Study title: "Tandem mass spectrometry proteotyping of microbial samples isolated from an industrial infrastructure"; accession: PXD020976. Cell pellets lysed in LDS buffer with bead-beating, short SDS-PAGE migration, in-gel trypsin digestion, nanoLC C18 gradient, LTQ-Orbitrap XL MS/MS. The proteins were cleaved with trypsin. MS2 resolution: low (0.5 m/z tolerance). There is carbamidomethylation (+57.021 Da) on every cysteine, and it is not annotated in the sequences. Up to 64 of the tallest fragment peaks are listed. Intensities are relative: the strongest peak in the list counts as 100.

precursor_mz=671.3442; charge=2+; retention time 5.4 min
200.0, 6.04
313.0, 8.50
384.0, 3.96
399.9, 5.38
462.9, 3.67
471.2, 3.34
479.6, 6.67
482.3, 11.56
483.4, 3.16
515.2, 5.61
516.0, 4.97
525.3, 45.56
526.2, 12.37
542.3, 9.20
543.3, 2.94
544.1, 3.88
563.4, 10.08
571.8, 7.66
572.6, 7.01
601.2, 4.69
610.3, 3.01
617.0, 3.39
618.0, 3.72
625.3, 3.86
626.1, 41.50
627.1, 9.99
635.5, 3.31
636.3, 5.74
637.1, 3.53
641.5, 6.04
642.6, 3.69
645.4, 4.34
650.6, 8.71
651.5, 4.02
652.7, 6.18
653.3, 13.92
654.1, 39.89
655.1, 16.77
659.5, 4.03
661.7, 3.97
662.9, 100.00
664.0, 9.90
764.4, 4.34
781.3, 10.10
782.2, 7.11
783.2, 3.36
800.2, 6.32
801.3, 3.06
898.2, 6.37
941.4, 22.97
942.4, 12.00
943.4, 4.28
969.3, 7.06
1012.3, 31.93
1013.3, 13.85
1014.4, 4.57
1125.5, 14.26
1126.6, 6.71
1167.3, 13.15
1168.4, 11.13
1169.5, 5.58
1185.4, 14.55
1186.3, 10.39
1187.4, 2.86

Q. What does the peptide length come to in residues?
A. Residue count: 11.

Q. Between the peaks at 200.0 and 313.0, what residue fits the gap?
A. Taking the difference yields 113.0, in agreement with leucine or isoleucine (L/I), residue mass 113.1.

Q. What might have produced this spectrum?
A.
  AQIACQQPNRR (confident, 99%)

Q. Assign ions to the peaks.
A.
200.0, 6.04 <b2>
313.0, 8.50 <b3>
384.0, 3.96 <b4>
399.9, 5.38 <unassigned>
462.9, 3.67 <unassigned>
471.2, 3.34 <unassigned>
479.6, 6.67 <y7++>
482.3, 11.56 <unassigned>
483.4, 3.16 <unassigned>
515.2, 5.61 <y8++>
516.0, 4.97 <unassigned>
525.3, 45.56 <y4-NH3>
526.2, 12.37 <y4-NH3 isotope>
542.3, 9.20 <y4>
543.3, 2.94 <y4 isotope>
544.1, 3.88 <b5>
563.4, 10.08 <unassigned>
571.8, 7.66 <y9++>
572.6, 7.01 <unassigned>
601.2, 4.69 <unassigned>
610.3, 3.01 <unassigned>
617.0, 3.39 <unassigned>
618.0, 3.72 <unassigned>
625.3, 3.86 <unassigned>
626.1, 41.50 <unassigned>
627.1, 9.99 <unassigned>
635.5, 3.31 <unassigned>
636.3, 5.74 <unassigned>
637.1, 3.53 <unassigned>
641.5, 6.04 <unassigned>
642.6, 3.69 <unassigned>
645.4, 4.34 <unassigned>
650.6, 8.71 <unassigned>
651.5, 4.02 <unassigned>
652.7, 6.18 <unassigned>
653.3, 13.92 <y5-NH3>
654.1, 39.89 <b6-H2O>
655.1, 16.77 <b6-H2O isotope>
659.5, 4.03 <unassigned>
661.7, 3.97 <unassigned>
662.9, 100.00 <unassigned>
664.0, 9.90 <unassigned>
764.4, 4.34 <unassigned>
781.3, 10.10 <y6-NH3>
782.2, 7.11 <unassigned>
783.2, 3.36 <unassigned>
800.2, 6.32 <b7>
801.3, 3.06 <b7 isotope>
898.2, 6.37 <unassigned>
941.4, 22.97 <y7-NH3>
942.4, 12.00 <y7-NH3 isotope>
943.4, 4.28 <unassigned>
969.3, 7.06 <unassigned>
1012.3, 31.93 <y8-NH3>
1013.3, 13.85 <y8-NH3 isotope>
1014.4, 4.57 <unassigned>
1125.5, 14.26 <y9-NH3>
1126.6, 6.71 <y9-NH3 isotope>
1167.3, 13.15 <b10>
1168.4, 11.13 <b10 isotope>
1169.5, 5.58 <unassigned>
1185.4, 14.55 <unassigned>
1186.3, 10.39 <unassigned>
1187.4, 2.86 <unassigned>